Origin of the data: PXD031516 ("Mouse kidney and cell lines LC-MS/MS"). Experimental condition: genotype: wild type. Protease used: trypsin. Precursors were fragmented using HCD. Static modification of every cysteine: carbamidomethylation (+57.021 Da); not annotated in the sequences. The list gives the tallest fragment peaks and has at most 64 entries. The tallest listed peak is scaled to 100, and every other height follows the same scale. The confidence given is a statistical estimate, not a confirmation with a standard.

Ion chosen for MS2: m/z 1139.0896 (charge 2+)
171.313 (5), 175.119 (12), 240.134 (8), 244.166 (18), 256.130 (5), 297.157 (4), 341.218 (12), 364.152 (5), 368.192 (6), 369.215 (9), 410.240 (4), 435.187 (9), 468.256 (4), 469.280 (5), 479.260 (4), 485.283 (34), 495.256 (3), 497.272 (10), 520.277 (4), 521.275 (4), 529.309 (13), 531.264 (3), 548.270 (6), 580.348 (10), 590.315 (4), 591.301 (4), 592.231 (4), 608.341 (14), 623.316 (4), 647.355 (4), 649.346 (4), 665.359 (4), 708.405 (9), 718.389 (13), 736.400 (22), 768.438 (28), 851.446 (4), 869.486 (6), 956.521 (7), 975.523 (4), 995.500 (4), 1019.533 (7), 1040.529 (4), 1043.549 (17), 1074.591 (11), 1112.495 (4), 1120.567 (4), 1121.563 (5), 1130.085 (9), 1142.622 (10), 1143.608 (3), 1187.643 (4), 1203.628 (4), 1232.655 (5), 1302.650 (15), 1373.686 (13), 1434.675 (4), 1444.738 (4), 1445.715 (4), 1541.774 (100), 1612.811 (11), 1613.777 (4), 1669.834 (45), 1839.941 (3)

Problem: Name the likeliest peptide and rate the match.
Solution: [-17.0265]-QKPTGIGAPAACVSSTPSVPAAAR (prob. 99%)

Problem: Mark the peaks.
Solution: 1541.774 is y16 | 1669.834 is y18 | 485.283 is y5 | 768.438 is y8 | 736.400 is b8 | 1043.549 is y11 | 1302.650 is y13 | 608.341 is b6 | 718.389 is b8-H2O | 1373.686 is y14 | 175.119 is y1 | 1612.811 is y17 | 580.348 is a6 | 1142.622 is y12 | 497.272 is PTGIGA internal | 369.215 is PTGI internal | 708.405 is a8 | 1130.085 is precursor-H2O(2+) | 240.134 is b2 | 1019.533 is y22(2+) | 956.521 is y10 | 869.486 is y9 | 256.130 is PTG internal | 647.355 is b7-H2O | 297.157 is GAPA internal | 665.359 is b7 | 468.256 is y5-NH3 | 975.523 is b11 | 1839.941 is y20 | 495.256 is b5

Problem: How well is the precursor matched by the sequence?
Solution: Calculation gives m/z 1139.0864, hence an error of +2.8 ppm.

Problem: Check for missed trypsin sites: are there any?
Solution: No.